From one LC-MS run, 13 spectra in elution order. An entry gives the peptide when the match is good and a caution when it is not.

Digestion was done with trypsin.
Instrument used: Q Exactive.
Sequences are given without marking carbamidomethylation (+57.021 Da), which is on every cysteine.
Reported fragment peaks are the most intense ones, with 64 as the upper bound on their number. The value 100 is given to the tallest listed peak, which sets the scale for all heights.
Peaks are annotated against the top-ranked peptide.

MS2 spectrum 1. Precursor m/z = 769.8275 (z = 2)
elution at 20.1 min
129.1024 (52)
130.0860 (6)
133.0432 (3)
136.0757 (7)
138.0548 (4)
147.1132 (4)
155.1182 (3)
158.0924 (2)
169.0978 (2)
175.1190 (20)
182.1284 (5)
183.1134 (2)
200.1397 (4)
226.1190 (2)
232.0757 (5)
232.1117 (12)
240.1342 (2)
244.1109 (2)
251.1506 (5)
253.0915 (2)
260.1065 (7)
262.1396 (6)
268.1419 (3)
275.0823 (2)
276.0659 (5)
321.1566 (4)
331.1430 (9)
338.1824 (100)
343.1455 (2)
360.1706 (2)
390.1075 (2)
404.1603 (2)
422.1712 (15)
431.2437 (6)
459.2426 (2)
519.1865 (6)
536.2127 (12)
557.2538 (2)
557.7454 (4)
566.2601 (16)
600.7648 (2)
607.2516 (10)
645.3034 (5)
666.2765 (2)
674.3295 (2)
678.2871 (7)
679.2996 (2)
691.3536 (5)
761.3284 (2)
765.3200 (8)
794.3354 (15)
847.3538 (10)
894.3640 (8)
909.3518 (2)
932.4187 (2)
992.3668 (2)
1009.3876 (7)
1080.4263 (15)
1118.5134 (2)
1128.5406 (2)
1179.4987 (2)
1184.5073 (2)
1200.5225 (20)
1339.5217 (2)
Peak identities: [(129.10, "y1-H2O"), (130.09, "y1-NH3"), (133.04, "immonium C(cam)"), (147.11, "y1"), (182.13, "b2-H2O"), (183.11, "b2-NH3"), (200.14, "b2"), (262.14, "y2"), (331.14, "internal ACV"), (343.15, "b3-NH3"), (360.17, "b3"), (390.11, "internal NCD"), (404.16, "y3-H2O"), (422.17, "y3"), (431.24, "a4"), (459.24, "b4"), (519.19, "y4-NH3"), (536.21, "y4"), (607.25, "y5"), (645.30, "b6"), (678.29, "y6"), (761.33, "parent-NH3²⁺"), (765.32, "y7"), (894.36, "y8"), (932.42, "b9"), (992.37, "y9-NH3"), (1009.39, "y9"), (1080.43, "y10"), (1179.50, "y11"), (1339.52, "y12")]
Candidate sequences:
1. KACVADESAANCDK	high
Modifications: only the fixed ones
Calculated mass: 1537.6501 Da
Stretches of unproven order: K1-A2

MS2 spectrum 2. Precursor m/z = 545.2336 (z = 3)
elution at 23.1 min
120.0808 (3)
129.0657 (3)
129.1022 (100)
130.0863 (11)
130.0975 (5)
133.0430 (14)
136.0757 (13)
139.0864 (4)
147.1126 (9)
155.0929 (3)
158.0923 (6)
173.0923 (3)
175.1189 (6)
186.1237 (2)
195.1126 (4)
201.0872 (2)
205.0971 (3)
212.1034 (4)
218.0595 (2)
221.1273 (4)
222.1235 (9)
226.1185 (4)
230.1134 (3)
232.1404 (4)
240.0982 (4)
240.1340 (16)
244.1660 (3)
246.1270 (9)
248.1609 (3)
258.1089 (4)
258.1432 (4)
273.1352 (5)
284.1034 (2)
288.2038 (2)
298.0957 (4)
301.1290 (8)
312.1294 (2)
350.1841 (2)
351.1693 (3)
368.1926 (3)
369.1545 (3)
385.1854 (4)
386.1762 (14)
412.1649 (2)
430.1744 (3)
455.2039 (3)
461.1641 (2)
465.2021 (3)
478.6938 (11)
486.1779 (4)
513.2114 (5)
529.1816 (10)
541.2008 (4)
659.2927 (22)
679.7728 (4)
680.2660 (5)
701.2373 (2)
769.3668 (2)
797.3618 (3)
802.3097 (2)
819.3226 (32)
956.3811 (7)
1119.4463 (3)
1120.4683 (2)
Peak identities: [(133.04, "immonium C(cam)"), (136.08, "immonium Y"), (158.09, "y1-NH3"), (175.12, "y1"), (232.14, "y2"), (240.13, "b2-H2O"), (258.14, "b2"), (312.13, "y3-NH3"), (368.19, "b3-H2O"), (369.15, "y4-NH3"), (386.18, "y4"), (430.17, "internal EYH"), (478.69, "y8²⁺"), (529.18, "y5-NH3"), (659.29, "y6"), (679.77, "y11-H2O²⁺"), (680.27, "y11-NH3²⁺"), (797.36, "b6-H2O"), (819.32, "y7"), (956.38, "y8"), (1119.45, "y9")]
Candidate sequences:
1. EKQEYHCICGN[Ammonia-loss]GR	moderate

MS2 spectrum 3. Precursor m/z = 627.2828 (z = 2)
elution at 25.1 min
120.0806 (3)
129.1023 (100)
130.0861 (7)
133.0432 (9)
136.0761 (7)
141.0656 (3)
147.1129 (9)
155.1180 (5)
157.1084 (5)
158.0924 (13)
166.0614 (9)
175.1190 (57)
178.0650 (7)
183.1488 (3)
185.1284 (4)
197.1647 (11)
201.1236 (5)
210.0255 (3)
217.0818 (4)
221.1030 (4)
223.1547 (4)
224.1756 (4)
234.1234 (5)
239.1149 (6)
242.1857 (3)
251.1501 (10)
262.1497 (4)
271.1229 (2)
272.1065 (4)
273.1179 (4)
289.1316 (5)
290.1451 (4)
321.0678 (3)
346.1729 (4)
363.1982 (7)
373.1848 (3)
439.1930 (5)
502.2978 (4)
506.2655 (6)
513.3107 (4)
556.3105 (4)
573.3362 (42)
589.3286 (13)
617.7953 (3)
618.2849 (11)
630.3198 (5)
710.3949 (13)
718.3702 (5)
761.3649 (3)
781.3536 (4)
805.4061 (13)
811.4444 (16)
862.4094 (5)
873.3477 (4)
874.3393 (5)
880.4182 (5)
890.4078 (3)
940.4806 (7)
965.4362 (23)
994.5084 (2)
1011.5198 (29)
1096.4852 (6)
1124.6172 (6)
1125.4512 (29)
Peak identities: [(133.04, "immonium C(cam)"), (157.11, "y1-H2O"), (158.09, "y1-NH3"), (175.12, "y1"), (271.12, "b2-H2O"), (272.11, "b2-NH3"), (273.12, "y2-NH3"), (289.13, "b2"), (290.15, "y2"), (502.30, "y4"), (589.33, "y5"), (618.28, "parent-H2O²⁺"), (718.37, "y6"), (805.41, "y7"), (965.44, "y8"), (1125.45, "y9")]
Candidate sequences:
1. KCCSESLVDR	very high
Modifications: only the fixed ones
Calculated mass: 1252.5540 Da
Stretches of unproven order: L7-V8

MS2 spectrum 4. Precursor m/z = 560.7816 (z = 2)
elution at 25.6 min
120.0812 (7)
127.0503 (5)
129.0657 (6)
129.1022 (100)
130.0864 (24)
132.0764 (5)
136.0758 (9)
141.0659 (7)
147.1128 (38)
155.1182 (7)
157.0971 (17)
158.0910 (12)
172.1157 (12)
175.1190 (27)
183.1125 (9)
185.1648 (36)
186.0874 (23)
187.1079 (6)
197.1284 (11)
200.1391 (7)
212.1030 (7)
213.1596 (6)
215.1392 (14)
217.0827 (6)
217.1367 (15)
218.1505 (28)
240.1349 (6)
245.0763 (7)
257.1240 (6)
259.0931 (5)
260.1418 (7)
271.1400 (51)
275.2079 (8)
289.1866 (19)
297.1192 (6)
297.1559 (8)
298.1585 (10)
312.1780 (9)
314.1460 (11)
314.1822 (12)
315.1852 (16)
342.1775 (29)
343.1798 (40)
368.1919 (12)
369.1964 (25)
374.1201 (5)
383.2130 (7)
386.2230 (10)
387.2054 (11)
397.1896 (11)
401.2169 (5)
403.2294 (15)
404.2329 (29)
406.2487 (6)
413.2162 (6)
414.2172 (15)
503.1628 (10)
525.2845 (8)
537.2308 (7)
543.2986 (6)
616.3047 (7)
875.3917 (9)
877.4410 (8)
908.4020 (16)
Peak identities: [(129.10, "y1-H2O"), (130.09, "y1-NH3"), (147.11, "y1"), (185.16, "a2"), (213.16, "b2"), (275.21, "y2"), (397.19, "y6²⁺"), (406.25, "y3"), (908.40, "y7")]
Candidate sequences:
1. LVDEEEMKK	moderate

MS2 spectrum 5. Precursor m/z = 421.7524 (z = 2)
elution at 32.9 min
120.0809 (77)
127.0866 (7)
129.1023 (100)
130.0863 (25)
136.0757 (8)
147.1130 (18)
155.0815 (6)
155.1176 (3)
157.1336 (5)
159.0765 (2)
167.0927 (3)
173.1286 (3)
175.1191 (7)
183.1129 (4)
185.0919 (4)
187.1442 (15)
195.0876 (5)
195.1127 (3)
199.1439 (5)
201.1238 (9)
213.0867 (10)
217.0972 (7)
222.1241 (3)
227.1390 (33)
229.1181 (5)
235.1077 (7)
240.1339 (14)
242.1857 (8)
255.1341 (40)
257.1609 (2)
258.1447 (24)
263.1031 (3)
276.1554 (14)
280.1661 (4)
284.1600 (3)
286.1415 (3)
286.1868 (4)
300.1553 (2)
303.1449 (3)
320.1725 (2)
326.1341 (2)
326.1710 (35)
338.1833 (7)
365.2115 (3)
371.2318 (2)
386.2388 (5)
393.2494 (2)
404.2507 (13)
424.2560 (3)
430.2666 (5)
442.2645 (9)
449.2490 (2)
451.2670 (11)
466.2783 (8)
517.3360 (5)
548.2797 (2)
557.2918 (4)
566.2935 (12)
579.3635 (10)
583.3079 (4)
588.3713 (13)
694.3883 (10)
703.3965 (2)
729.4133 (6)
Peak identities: [(129.10, "y1-H2O"), (130.09, "y1-NH3"), (147.11, "y1"), (227.14, "a2"), (255.13, "b2"), (258.14, "y2-H2O"), (276.16, "y2"), (300.16, "internal DAL"), (326.17, "b3"), (371.23, "internal LKE"), (386.24, "y3-H2O"), (404.25, "y3"), (442.26, "internal ALKE"), (517.34, "y4"), (588.37, "y5"), (703.40, "y6")]
Candidate sequences:
1. [Delta:H(2)C(2)]-LDALKEK	high
Modifications: an acetaldehyde adduct on the N-terminus
Calculated mass: 841.4909 Da
Stretches of unproven order: none

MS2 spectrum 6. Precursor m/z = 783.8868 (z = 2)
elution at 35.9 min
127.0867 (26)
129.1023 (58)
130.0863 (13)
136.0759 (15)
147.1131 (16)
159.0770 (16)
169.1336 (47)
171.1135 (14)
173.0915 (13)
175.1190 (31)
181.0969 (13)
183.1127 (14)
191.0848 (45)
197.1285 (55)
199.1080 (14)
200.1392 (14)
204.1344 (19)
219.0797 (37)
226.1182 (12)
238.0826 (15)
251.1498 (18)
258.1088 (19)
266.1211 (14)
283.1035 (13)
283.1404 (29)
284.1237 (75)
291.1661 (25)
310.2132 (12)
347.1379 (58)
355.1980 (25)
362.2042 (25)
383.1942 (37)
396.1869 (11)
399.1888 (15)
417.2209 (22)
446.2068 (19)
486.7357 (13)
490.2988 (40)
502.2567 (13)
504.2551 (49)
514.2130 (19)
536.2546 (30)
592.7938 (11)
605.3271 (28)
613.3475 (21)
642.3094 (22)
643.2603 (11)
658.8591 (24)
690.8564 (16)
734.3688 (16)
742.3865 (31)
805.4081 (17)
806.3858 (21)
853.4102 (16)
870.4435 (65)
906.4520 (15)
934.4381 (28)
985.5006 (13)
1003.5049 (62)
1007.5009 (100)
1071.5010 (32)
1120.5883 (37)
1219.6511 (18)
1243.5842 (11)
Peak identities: [(159.08, "a2"), (175.12, "y1"), (284.12, "b3"), (355.20, "a4"), (383.19, "b4"), (417.22, "y4"), (504.26, "y9-CH4SO²⁺"), (536.25, "y9²⁺"), (592.79, "y10²⁺"), (658.86, "y12-CH4SO²⁺"), (690.86, "y12²⁺"), (742.39, "y7-CH4SO"), (806.39, "y7"), (870.44, "y8-CH4SO"), (934.44, "y8"), (1007.50, "y9-CH4SO"), (1071.50, "y9"), (1120.59, "y10-CH4SO"), (1219.65, "y11-CH4SO")]
Candidate sequences:
1. DAPVIHQEM[Oxidation]IGGQR	very high
Modifications: oxidation on M9
Calculated mass: 1565.7620 Da
Stretches of unproven order: D1-A2, E8-I10, G11-Q13

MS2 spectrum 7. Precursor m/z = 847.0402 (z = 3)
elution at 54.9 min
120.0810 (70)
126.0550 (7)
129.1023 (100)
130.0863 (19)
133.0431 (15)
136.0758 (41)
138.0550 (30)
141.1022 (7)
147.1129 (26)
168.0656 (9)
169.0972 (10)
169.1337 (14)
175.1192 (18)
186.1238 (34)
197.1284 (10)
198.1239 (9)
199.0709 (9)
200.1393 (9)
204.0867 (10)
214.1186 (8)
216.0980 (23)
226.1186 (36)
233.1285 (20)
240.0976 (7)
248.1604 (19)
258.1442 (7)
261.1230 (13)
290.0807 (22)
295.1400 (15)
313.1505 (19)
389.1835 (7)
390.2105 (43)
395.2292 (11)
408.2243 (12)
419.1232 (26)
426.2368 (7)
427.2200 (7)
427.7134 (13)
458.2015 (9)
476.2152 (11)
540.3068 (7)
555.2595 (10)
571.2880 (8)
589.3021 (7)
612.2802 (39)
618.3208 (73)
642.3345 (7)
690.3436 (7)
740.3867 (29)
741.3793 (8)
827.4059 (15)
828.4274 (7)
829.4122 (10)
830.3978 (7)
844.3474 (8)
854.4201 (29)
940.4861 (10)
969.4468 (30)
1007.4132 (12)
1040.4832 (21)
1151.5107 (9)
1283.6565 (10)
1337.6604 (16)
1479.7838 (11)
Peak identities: [(120.08, "immonium F"), (129.10, "y1-H2O"), (130.09, "y1-NH3"), (133.04, "immonium C(cam)"), (136.08, "immonium Y"), (147.11, "y1"), (233.13, "a2"), (248.16, "y2"), (261.12, "b2"), (295.14, "internal PQS-H2O"), (313.15, "internal PQS"), (389.18, "b3"), (395.23, "y3"), (419.12, "internal CEE"), (426.24, "internal PQSI"), (427.71, "y7²⁺"), (458.20, "b4-H2O"), (476.22, "b4"), (555.26, "y4"), (571.29, "b5-H2O"), (589.30, "b5"), (612.28, "y5"), (854.42, "y7"), (969.45, "y8"), (1007.41, "b8"), (1040.48, "y9"), (1151.51, "y10-NH3")]
Candidate sequences:
1. YPQSICEEFSQQADNKGCFTK selected as M+2	high
Modifications: only the fixed ones
Calculated mass: 2536.0999 Da
Stretches of unproven order: Y1-P2, C6-E8, F9-Q12, N15-K16

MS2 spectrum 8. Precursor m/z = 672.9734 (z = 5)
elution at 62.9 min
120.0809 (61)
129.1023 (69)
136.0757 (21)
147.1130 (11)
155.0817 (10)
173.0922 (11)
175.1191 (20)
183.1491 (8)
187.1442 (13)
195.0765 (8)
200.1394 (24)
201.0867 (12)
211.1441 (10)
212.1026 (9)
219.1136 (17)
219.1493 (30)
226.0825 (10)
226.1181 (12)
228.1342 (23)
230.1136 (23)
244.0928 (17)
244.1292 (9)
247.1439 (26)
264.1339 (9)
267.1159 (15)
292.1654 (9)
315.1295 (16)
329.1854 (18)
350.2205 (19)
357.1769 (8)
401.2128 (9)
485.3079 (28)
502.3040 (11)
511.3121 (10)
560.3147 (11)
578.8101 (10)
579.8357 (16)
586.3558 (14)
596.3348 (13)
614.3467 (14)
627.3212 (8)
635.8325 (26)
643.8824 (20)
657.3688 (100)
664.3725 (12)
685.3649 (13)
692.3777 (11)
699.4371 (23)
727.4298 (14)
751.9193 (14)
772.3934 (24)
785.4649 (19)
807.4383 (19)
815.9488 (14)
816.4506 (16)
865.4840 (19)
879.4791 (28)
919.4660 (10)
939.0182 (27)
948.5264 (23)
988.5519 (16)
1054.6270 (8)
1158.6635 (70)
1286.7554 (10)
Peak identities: [(120.08, "immonium F"), (136.08, "immonium Y"), (155.08, "internal PG"), (173.09, "internal AE-CO"), (175.12, "y1"), (183.15, "internal PI-CO"), (200.14, "internal NI-CO"), (201.09, "internal AE"), (211.14, "internal PI"), (212.10, "internal TQ-H2O"), (219.15, "internal VF-CO"), (226.08, "internal EN-H2O"), (228.13, "internal NI"), (230.11, "internal TQ"), (244.09, "internal EN"), (244.13, "internal DK"), (247.14, "internal VF"), (292.17, "internal YK"), (315.13, "internal AEN"), (329.19, "y6²⁺"), (357.18, "internal ENI"), (502.30, "internal KPIY"), (560.31, "y5"), (578.81, "b10²⁺"), (579.84, "y10²⁺"), (596.33, "b5-H2O"), (614.35, "b5"), (627.32, "b11-NH3²⁺"), (635.83, "b11²⁺"), (643.88, "y11²⁺"), (657.37, "y6"), (692.38, "b12²⁺"), (699.44, "a6"), (727.43, "b6"), (751.92, "y13²⁺"), (785.46, "y7"), (807.44, "y14-NH3²⁺"), (815.95, "y14²⁺"), (816.45, "y14²⁺ isotope"), (865.48, "y15²⁺"), (939.02, "y16²⁺"), (948.53, "y8"), (988.55, "y17²⁺"), (1158.66, "y10"), (1286.76, "y11")]
Candidate sequences:
1. RKPMTITQAENIVFVQTDKPIYKPGQTVR selected as M+2	very high
Modifications: none
Calculated mass: 3357.8231 Da
Stretches of unproven order: R1-T5, T7-E10, T17-D18, P20-I21, G25-V28

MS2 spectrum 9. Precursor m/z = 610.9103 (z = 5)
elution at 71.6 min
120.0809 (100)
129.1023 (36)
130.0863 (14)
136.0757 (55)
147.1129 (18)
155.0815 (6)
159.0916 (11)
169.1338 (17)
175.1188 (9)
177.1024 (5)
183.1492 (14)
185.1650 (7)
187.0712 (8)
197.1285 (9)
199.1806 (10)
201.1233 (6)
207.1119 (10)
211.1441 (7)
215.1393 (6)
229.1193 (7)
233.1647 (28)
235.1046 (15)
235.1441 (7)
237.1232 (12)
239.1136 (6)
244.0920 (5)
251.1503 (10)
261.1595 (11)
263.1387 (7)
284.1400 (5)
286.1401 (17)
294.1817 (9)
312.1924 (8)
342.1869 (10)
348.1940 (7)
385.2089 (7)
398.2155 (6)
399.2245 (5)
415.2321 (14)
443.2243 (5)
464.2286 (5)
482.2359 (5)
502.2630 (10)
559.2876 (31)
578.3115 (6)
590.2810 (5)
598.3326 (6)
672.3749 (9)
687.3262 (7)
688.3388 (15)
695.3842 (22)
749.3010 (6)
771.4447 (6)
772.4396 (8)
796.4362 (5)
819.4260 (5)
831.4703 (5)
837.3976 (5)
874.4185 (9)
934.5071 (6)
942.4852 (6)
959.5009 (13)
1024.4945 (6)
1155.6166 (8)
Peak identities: [(120.08, "immonium F"), (129.10, "y1-H2O"), (130.09, "y1-NH3"), (136.08, "immonium Y"), (147.11, "y1"), (294.18, "internal PIT-H2O"), (312.19, "internal PIT"), (342.19, "b3"), (348.19, "y6²⁺"), (443.22, "b4"), (464.23, "internal TPHQ"), (482.24, "internal HTDK"), (578.31, "y10²⁺"), (590.28, "internal PITYD"), (598.33, "y5"), (695.38, "y6"), (796.44, "y7"), (942.49, "y8-NH3"), (959.50, "y8"), (1155.62, "y10")]
Candidate sequences:
1. MPITYDN[Deamidated]GFLFIHTDKPVYTPHQSVK selected as M+1	high
2. MPITYDNGFLFIHTDKPVYTPHQSVK selected as M+2	very low
Either deamidation, or the instrument picked a heavier isotope.
Modifications: deamidation on N7
Calculated mass: 3048.5055 Da
Stretches of unproven order: M1-I3, Y5-K16, P17-V18, H22-V25

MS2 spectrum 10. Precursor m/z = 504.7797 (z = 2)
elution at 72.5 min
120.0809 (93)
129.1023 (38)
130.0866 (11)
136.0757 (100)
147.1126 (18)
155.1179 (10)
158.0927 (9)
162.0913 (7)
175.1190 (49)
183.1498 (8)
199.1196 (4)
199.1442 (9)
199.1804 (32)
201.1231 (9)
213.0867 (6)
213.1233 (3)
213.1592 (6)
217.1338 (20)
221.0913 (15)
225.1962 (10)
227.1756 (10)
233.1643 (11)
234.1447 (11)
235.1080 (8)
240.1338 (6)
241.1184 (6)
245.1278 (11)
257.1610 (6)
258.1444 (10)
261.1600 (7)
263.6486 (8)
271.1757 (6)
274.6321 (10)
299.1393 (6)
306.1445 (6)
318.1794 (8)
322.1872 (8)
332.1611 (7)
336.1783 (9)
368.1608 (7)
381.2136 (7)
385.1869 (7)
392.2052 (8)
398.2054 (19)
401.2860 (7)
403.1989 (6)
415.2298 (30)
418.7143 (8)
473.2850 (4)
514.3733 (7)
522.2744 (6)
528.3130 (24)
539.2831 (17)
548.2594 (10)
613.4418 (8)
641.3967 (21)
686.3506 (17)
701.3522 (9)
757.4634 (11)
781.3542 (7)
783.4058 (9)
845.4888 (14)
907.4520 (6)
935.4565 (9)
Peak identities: [(120.08, "immonium F"), (136.08, "immonium Y"), (158.09, "y1-NH3"), (175.12, "y1"), (199.18, "internal LL-CO"), (213.12, "internal PE[Methyl]-CO"), (221.09, "b2"), (227.18, "internal LL"), (233.16, "internal FL-CO"), (241.12, "internal PE[Methyl]"), (261.16, "internal FL"), (318.18, "y2"), (368.16, "b3"), (398.21, "y3-NH3"), (415.23, "y3"), (528.31, "y4"), (641.40, "y5"), (845.49, "y7")]
Candidate sequences:
1. YGFLLPE[Methyl]R	high
Modifications: methylation on E7
Calculated mass: 1007.5440 Da
Stretches of unproven order: none

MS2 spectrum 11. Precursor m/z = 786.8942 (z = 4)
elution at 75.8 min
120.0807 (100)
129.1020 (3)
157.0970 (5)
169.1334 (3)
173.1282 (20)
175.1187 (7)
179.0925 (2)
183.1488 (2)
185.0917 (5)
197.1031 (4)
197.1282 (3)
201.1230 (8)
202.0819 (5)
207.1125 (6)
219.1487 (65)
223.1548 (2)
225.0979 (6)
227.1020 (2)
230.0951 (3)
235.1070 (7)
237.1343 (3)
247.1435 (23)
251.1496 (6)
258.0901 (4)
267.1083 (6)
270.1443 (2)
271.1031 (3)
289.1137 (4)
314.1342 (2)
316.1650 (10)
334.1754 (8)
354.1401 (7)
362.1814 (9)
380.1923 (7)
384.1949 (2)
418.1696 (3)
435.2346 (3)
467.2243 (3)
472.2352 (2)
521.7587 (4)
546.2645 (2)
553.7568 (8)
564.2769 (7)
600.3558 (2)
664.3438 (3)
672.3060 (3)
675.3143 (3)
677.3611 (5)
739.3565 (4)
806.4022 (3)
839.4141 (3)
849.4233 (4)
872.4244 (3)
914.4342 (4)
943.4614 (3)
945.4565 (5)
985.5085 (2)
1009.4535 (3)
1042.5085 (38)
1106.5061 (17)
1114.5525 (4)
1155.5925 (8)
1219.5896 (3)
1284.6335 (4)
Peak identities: [(120.08, "immonium F"), (173.13, "internal SL-CO"), (175.12, "y1"), (197.10, "internal SH-CO"), (201.12, "internal SL"), (202.08, "internal SN"), (207.11, "internal FS-CO"), (219.15, "a2"), (223.15, "internal HL-CO"), (225.10, "internal SH"), (227.10, "internal EP"), (230.10, "internal PC-CO"), (235.11, "internal FS"), (237.13, "internal VH"), (247.14, "b2"), (251.15, "internal HL"), (258.09, "internal PC"), (267.11, "internal HE"), (271.10, "internal SNS-H2O"), (289.11, "internal SNS"), (316.17, "b3-H2O"), (334.18, "b3"), (354.14, "internal SHE"), (362.18, "internal HLE-H2O"), (380.19, "internal HLE"), (435.23, "y3"), (467.22, "internal LSHE"), (521.76, "y9-CH4SO²⁺"), (546.26, "y4-NH3"), (553.76, "y9²⁺"), (564.28, "internal PLSHE"), (664.34, "y5"), (677.36, "internal PLSHEL"), (849.42, "y7"), (945.46, "y8-CH4SO"), (1009.45, "y8"), (1042.51, "y9-CH4SO"), (1106.51, "y9"), (1155.59, "y10-CH4SO"), (1219.59, "y10"), (1284.63, "y11-CH4SO")]
Candidate sequences:
1. VFSLSNSFVHLEPLSHELPCGQTQM[Oxidation]IR selected as M+2	high
Modifications: oxidation on M25
Calculated mass: 3141.5376 Da
Stretches of unproven order: V1-F2, L4-E17, G21-Q22, T23-Q24, M25-I26

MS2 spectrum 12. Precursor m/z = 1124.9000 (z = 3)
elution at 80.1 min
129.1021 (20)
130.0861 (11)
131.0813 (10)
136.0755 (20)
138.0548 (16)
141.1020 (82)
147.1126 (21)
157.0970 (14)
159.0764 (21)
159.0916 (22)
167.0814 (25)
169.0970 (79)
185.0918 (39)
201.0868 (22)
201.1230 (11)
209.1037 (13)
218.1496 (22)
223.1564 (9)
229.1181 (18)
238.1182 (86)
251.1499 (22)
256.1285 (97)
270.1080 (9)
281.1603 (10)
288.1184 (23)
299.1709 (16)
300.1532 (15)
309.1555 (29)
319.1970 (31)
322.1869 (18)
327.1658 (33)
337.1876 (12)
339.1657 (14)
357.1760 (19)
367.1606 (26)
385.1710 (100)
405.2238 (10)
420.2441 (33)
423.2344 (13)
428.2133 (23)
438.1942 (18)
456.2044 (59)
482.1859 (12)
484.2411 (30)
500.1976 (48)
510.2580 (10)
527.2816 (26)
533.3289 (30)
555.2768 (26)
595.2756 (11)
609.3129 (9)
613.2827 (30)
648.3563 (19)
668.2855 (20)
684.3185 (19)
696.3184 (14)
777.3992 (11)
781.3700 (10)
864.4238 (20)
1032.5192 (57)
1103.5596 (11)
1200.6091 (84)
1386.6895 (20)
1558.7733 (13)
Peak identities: [(129.10, "y1-H2O"), (130.09, "y1-NH3"), (131.08, "internal SA-CO"), (136.08, "immonium Y"), (141.10, "a2"), (147.11, "y1"), (157.10, "internal PS-CO"), (159.08, "internal SA"), (159.09, "immonium W"), (167.08, "internal PS-H2O"), (169.10, "b2"), (185.09, "internal PS"), (201.09, "internal AE"), (201.12, "y2-NH3"), (209.10, "internal AH"), (218.15, "y2"), (223.16, "internal HL-CO"), (229.12, "internal EV"), (238.12, "b3-H2O"), (251.15, "internal HL"), (256.13, "b3"), (270.11, "internal SAE-H2O"), (288.12, "internal SAE"), (299.17, "a4"), (300.15, "internal AEV"), (309.16, "b4-H2O"), (319.20, "y3"), (322.19, "internal LAH"), (327.17, "b4"), (337.19, "internal PAPA"), (385.17, "internal PSAE"), (420.24, "y4"), (423.23, "internal AHLT"), (428.21, "a5"), (438.19, "b5-H2O"), (456.20, "b5"), (484.24, "internal PSAEV"), (500.20, "internal PASED"), (527.28, "a6"), (533.33, "y5"), (555.28, "b6"), (613.28, "internal PSAEVE"), (648.36, "y6"), (684.32, "b7"), (777.40, "y7"), (864.42, "y8"), (1032.52, "y10"), (1103.56, "y11"), (1200.61, "y12"), (1386.69, "y13"), (1558.77, "y15")]
Candidate sequences:
1. APSAEVEMTSYVLLAHLTAWPAPASEDLTTAK selected as M+2	very high
Modifications: none
Calculated mass: 3369.6803 Da
Stretches of unproven order: A1-P2, M8-L17, T18-A19, P23-A24

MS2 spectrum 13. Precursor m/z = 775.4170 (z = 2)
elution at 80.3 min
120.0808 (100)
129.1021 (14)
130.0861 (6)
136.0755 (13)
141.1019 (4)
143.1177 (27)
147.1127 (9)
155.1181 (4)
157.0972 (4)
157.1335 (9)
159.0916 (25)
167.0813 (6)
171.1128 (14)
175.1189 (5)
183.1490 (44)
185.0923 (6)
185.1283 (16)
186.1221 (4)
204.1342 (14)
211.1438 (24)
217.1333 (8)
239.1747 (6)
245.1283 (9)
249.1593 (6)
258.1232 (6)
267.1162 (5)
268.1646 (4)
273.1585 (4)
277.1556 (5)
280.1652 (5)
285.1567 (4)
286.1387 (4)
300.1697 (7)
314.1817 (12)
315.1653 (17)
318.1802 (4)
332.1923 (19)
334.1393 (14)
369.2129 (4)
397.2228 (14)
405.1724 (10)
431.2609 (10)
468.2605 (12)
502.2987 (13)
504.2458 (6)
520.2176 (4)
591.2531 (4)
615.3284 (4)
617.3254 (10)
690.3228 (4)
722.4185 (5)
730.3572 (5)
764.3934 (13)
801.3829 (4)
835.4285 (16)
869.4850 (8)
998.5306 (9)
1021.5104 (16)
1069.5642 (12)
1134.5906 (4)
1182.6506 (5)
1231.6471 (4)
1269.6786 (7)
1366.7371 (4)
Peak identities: [(120.08, "immonium F"), (129.10, "y1-H2O"), (130.09, "y1-NH3"), (143.12, "a2"), (147.11, "y1"), (159.09, "immonium W"), (171.11, "b2"), (183.15, "internal PL-CO"), (186.12, "y2-H2O"), (204.13, "y2"), (211.14, "internal PL"), (217.13, "internal FP-CO"), (245.13, "internal FP"), (258.12, "internal WA"), (285.16, "internal VQG"), (286.14, "internal DAV"), (300.17, "b3-H2O"), (314.18, "y3-H2O"), (315.17, "y3-NH3"), (318.18, "b3"), (332.19, "y3"), (334.14, "internal AFD"), (397.22, "b4-H2O"), (431.26, "y4"), (468.26, "internal PLWA"), (502.30, "y5"), (520.22, "internal WAFD"), (615.33, "internal PLWAF"), (617.33, "y6"), (730.36, "internal PLWAFD"), (764.39, "y7"), (835.43, "y8"), (1021.51, "y9"), (1134.59, "y10"), (1231.65, "y11")]
Candidate sequences:
1. GIFPLWAFDAVQGK selected as M+1	very high
Modifications: none
Calculated mass: 1547.8136 Da
Stretches of unproven order: G1-I2